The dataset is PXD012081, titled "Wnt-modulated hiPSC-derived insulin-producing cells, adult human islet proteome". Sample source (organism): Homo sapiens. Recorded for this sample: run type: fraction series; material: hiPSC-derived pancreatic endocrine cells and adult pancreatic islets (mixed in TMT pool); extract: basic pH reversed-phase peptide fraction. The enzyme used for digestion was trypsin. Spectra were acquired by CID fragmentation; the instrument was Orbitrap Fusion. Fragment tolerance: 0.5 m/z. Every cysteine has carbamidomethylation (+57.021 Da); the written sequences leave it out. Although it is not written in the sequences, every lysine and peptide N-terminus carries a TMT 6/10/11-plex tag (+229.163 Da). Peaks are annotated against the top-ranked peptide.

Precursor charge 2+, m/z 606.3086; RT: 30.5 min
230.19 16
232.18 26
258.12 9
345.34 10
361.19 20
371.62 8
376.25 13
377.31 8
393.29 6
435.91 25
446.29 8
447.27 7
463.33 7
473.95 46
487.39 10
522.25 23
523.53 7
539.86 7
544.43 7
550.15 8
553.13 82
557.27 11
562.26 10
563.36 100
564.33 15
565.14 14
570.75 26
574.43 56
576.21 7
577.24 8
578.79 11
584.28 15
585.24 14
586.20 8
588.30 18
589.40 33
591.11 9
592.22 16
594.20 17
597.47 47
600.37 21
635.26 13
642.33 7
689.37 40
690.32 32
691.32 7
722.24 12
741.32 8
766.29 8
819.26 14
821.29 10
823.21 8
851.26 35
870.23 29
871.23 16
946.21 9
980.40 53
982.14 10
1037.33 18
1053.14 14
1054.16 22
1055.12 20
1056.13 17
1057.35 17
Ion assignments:
| m/z | ion |
|---|---|
| 232.18 | y2+ |
| 361.19 | y3+ |
| 393.29 | b1+ |
| 522.25 | b2+ |
| 577.24 | y5+ |
| 597.47 | prec-H2O++ |
| 635.26 | b3+ |
| 690.32 | y6+ |
| 691.32 | y6+ M+1 |
| 722.24 | b4+ |
| 819.26 | y7+ |
| 851.26 | b5+ |
| 980.40 | b6+ |
| 1037.33 | b7+ |
Interpretation: YELSEEGR - 0.99
Chemical formula: C49[13C]4H83N12[15N]O19
Monoisotopic mass: 1210.6033 Da
Intensity explained: 26%
Bonds covered: 7 of 7
Source protein: Inactive phospholipase C-like protein 1 (PLCL1, Q15111)
Residues: 360-367